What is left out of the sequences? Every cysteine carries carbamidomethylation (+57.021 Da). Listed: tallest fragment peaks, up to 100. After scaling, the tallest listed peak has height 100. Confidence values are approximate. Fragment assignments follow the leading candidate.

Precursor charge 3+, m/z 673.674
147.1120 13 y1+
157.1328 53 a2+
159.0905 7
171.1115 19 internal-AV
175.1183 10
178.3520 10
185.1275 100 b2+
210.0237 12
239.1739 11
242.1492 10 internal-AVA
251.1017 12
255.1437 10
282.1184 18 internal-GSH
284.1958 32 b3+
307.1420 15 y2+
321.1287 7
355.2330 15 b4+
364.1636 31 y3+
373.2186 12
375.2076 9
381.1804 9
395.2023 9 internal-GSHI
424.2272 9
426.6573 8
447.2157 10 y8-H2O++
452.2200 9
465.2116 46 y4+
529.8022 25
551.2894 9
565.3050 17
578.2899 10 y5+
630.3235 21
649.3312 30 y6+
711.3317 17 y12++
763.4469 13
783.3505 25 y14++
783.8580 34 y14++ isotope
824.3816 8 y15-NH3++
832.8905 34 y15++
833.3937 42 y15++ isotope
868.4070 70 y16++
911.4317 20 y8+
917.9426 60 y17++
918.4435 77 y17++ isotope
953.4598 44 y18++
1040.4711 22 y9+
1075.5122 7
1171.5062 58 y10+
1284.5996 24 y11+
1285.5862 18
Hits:
* IAVAVGSHIMEFDALTGCK	high
Intensity explained: 79%
Bond coverage: 16 of 18
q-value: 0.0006
Measured neutral mass: 2018.000 Da
Cleavage: one end was not made by the enzyme
Order taken from the database: G6-S7, F12-D13

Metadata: The specimen is from Arabidopsis thaliana. The sample was digested using trypsin.